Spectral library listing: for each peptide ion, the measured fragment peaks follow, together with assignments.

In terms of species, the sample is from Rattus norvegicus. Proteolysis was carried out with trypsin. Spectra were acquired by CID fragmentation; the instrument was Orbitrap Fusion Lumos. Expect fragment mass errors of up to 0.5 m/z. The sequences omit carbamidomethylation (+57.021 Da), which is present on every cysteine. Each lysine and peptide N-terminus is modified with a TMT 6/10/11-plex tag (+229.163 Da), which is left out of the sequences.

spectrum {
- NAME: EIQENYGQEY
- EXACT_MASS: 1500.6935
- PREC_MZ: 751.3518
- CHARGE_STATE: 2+
# M/Z	Relative intensity	annotation
293.06	6	y(2)-H2O
311.14	5	y(2)
315.17	5
393.27	9
394.18	9
496.22	6	y(4)
503.80	6
570.12	3
596.33	5
600.42	9	b(3)
604.28	5
605.58	4
643.64	4
651.50	5
652.24	6
659.26	10	y(5)
660.82	100
661.86	5
701.37	4	a(4)
706.17	3
707.19	6
715.15	5
718.35	4
719.66	6
720.29	4
724.12	5
728.59	8
729.47	15	b(4)
730.65	9	b(4) isotope
731.52	3
733.35	29
734.51	10
736.41	5
742.30	23	precursor-H2O++
743.29	3
843.33	15	b(5)
902.38	3	y(7)
1006.45	26	b(6)
1063.47	4	b(7)
1191.56	24	b(8)
}
Confidence in the match: confident

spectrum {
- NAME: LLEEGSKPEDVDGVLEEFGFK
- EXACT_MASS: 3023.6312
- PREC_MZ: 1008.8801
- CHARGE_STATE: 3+
# M/Z	Relative intensity	annotation
580.41	8	y(3)
585.34	9	b(3)
608.82	9
727.39	20	y(4)
728.32	8	y(4) isotope
779.05	79	b(10)++
856.41	16	y(5)
886.10	100	b(12)++
887.05	12
914.69	25	b(13)++
950.20	11
956.41	12
964.19	40	b(14)++
965.05	10
984.24	8
985.57	23	y(6)
987.96	11
997.60	12
1034.55	10
1084.91	23
1085.59	12
1098.63	15	y(7)
1129.37	11
1149.75	20	b(17)++
1172.64	8
1196.28	9
1211.96	9
1215.80	8	b(7)
1220.86	19	y(18)++
1223.51	22	b(18)++
1251.86	17	b(19)++
1254.73	48	y(9)
1255.63	24	y(9) isotope
1325.07	11
1342.57	8
1425.51	9
1434.03	22
1435.13	18
1468.84	19	y(11)
1469.81	17	y(11) isotope
}
Confidence in the match: confident